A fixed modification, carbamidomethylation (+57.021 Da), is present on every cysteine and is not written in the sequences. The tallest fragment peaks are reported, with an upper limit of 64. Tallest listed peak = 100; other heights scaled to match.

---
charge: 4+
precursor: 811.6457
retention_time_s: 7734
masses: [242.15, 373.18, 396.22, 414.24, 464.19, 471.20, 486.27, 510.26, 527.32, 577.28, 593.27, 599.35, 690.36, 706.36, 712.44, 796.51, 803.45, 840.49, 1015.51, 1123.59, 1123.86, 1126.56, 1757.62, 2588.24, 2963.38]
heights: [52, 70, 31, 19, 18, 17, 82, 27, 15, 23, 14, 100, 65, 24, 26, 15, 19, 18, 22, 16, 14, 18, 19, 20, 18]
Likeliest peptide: GLAATISEFINAAEYIM(ox)SQGNDQIILCER (0.90)
Formula: C139H223N37O48S2; Mass error: -1.6 ppm; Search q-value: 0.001; Protein: Protein AroA(G) (aroA, P39912); Protein positions: 233-261; Taxon: Bacillus subtilis; Measured neutral mass: 3242.554 Da; Residues the ladder does not order: G1-A3, A4-T5, S7-Q23, C27-R29
Fragment matches: 242.15 [b3], 396.22 [b5-H2O], 414.24 [b5], 464.19 [y3], 527.32 [b6], 577.28 [y4], 690.36 [y5], 803.45 [y6]

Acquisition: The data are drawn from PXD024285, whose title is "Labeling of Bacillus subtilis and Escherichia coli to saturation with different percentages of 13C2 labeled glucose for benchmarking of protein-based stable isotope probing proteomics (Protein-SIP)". Species listed for the study: Escherichia coli and Bacillus subtilis subsp. subtilis 6051-HGW. Benchmark for protein-based stable isotope probing: Escherichia coli and Bacillus subtilis pure cultures were grown to saturation labeling with glucose in which 0 to 10% was replaced by single-carbon labeled 13C2 glucose (eight levels, triplicate cultures). Proteomes were measured to test algorithms estimating 13C content of peptides. Experimental condition: strain: ATCC 6051; material: cells; medium: Bacillus minimal medium with glucose; treatment: glucose-2-13C labeling; dose: 0% 13C2 glucose (natural abundance). Digestion enzyme: trypsin. These are HCD spectra acquired on Q Exactive Plus.